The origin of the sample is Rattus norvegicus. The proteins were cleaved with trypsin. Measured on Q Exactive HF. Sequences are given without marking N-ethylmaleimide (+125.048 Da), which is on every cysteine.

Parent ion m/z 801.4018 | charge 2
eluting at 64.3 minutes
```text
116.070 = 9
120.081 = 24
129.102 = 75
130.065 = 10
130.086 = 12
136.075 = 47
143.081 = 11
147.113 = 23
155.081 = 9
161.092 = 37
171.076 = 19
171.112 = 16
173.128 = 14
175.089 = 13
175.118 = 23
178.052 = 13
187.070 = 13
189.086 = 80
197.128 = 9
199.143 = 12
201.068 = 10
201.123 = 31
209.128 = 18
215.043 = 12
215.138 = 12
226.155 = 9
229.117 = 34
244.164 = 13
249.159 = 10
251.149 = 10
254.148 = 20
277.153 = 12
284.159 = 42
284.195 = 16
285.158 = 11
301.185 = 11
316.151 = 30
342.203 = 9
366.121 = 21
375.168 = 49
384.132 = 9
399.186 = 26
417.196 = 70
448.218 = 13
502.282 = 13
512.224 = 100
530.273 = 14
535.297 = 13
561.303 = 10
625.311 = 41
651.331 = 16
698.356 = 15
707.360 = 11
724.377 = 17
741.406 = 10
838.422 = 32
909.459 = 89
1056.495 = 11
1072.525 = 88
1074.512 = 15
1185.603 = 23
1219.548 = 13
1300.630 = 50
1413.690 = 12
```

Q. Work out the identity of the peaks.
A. 147.113 y1 +K, 375.168 y2 +C, 512.224 y3 +H, 625.311 y4 +I, 724.377 y5 +V, 838.422 y6 +N, 909.459 y7 +A, 1072.525 y8 +Y, 1185.603 y9 +L, 1300.630 y10 +D, 707.360 y11^2 +L, 189.086 b2 +TS, 417.196 b4 +LD, 129.102 y1-H2O, 130.086 y1-NH3, 698.356 y11-H2O^2, 171.076 b2-H2O, 284.159 b3-H2O, 399.186 b4-H2O, 161.092 a2, 173.128 internal SL-CO, 201.123 internal SL, 229.117 internal LD, 249.159 internal LY-CO, 251.149 internal IH, 277.153 internal LY, 316.151 internal SLD, 342.203 internal LDL, 366.121 internal HC, 448.218 internal YANV, 136.075 imm Y

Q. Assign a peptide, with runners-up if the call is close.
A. TSLDLYANVIHCK (prob. 0.99)